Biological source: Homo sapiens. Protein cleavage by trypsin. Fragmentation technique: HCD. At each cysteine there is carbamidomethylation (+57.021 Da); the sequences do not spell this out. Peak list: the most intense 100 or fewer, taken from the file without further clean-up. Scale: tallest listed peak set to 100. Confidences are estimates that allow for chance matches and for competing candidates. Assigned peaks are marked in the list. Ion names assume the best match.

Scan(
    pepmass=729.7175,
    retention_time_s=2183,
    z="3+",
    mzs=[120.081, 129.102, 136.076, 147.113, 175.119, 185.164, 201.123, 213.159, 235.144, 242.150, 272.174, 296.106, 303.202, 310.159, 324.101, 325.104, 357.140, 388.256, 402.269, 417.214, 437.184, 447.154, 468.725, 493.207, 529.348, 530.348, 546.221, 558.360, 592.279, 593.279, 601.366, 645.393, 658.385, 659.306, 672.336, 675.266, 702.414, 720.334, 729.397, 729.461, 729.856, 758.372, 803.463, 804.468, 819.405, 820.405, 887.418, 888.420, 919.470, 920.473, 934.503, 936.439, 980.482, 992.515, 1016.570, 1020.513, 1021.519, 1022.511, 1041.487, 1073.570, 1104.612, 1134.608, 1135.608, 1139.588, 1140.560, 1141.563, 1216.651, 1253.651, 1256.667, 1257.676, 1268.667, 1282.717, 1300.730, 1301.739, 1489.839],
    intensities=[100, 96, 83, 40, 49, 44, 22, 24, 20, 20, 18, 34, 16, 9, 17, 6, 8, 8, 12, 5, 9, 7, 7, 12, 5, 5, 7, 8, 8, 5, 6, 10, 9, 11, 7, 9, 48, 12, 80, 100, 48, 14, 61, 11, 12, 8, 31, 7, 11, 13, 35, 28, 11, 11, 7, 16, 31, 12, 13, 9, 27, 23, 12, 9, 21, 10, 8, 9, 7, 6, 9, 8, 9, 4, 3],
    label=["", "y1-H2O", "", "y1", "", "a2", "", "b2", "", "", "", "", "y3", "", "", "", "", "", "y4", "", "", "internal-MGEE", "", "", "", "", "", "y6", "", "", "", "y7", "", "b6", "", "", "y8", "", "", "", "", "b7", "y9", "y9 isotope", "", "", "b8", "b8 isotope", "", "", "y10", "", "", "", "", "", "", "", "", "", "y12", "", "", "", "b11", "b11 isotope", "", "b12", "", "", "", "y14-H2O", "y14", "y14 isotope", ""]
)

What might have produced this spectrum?
#1 VIMGEEVEPVGLMTGSGVVGVK (confidence 0.99)

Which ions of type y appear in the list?
y1, y3, y4, y6, y7, y8, y9, y10, y12 and y14.

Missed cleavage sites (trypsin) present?
Zero.

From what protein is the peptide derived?
Multifunctional protein CAD (CAD, P27708), residues 1241 to 1262.

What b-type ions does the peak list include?
b2, b6, b7, b8, b11 and b12.